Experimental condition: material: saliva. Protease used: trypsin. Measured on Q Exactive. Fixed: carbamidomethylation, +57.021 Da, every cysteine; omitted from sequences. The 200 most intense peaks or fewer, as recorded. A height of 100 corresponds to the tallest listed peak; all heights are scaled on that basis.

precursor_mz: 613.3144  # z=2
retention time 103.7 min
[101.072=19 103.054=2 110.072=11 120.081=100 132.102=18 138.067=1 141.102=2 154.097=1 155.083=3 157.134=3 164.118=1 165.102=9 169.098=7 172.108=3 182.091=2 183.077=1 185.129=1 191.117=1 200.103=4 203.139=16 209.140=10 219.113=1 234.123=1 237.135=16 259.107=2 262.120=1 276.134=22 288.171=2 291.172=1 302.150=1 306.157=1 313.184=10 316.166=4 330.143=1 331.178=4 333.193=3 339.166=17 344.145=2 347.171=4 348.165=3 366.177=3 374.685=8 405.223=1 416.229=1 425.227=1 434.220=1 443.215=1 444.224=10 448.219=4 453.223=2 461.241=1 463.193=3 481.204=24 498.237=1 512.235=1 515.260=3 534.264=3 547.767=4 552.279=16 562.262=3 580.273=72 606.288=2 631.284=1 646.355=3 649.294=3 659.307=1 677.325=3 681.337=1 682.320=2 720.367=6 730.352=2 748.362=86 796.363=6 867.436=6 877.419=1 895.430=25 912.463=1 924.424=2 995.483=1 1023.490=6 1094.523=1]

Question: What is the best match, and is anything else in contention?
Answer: {"HVEDVPAFQAL": "almost certain"}

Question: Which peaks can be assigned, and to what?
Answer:
Q immonium 101.072
H immonium 110.072
F immonium 120.081
y1 132.102
PA-28 internal 141.102
PA internal 169.098
QA-28 internal 172.108
y2-18 185.129
AF-28 internal 191.117
QA internal 200.103
y2 203.139
a2 209.140
AF internal 219.113
b2 237.135
FQ internal 276.134
PAF internal 316.166
b6^2 339.166
VED internal 344.145
AFQ internal 347.171
b3-18 348.165
b3 366.177
b7^2 374.685
VEDV internal 443.215
PAFQ internal 444.224
b8^2 448.219
y4-17 461.241
b4-18 463.193
b4 481.204
PAFQA internal 515.260
b10^2 547.767
a5 552.279
b5-18 562.262
b5 580.273
y6 646.355
b6 677.325
a7 720.367
b7-18 730.352
b7 748.362
a8 867.436
b8-18 877.419
b8 895.430
b9 1023.490
b10 1094.523